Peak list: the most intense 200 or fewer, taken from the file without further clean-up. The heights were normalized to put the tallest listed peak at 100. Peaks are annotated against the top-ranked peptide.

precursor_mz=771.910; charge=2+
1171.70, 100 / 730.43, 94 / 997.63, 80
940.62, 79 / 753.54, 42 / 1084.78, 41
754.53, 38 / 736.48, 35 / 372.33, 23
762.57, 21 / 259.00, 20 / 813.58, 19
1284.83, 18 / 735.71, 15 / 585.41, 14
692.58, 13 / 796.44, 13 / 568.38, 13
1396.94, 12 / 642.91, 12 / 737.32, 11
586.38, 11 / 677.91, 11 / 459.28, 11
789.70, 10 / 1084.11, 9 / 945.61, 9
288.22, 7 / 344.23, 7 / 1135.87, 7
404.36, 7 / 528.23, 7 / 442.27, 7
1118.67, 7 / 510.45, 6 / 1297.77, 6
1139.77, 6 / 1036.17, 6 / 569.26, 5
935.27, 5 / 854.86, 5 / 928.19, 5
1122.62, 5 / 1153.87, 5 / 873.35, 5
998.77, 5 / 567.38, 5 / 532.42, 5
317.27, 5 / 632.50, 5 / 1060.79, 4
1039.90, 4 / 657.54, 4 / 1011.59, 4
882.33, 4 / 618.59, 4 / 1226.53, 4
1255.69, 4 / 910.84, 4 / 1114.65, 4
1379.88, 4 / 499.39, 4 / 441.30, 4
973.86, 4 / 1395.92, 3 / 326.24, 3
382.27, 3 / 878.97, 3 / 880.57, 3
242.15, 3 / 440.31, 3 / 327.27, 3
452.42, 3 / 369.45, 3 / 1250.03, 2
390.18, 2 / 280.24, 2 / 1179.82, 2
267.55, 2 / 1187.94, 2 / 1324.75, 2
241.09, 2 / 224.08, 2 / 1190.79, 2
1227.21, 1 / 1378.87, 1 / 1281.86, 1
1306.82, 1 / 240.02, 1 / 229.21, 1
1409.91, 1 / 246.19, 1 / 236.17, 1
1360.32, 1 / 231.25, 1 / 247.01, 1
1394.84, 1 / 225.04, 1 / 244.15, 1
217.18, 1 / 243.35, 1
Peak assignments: [(317.27, "y(3)"), (404.36, "y(4)"), (532.42, "y(5)"), (730.43, "y(7)"), (940.62, "y(9)"), (997.63, "y(10)"), (499.39, "y(10)(2+)"), (1084.78, "y(11)"), (1171.70, "y(12)"), (1284.83, "y(13)"), (642.91, "y(13)(2+)"), (259.00, "b(2)"), (372.33, "b(3)"), (459.28, "b(4)"), (813.58, "b(8)"), (1011.59, "b(10)"), (1139.77, "b(11)"), (1226.53, "b(12)"), (1297.77, "b(13)"), (1396.94, "b(14)"), (242.15, "b(2)-NH3"), (441.30, "b(4)-H2O"), (442.27, "b(4)-NH3"), (528.23, "b(5)-H2O"), (585.41, "b(6)-H2O"), (796.44, "b(8)-NH3"), (1122.62, "b(11)-NH3"), (344.23, "a(3)"), (998.77, "y(10) 13C")]
Match: (+57.02)-SNISSGPLPTQSAVK
Match confidence: low, 60%

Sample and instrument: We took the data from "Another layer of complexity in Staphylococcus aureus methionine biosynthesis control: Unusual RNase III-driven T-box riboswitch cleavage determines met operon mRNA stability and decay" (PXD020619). organism=Staphylococcus aureus subsp. aureus str. Newman. Recorded for this sample: strain: Newman; material: cells; medium: chemically defined medium without methionine; treatment: methionine addition after methionine deprivation; dose: 10 mM methionine. Proteins were proteolysed with trypsin. MS2 resolution: low (0.5 m/z tolerance).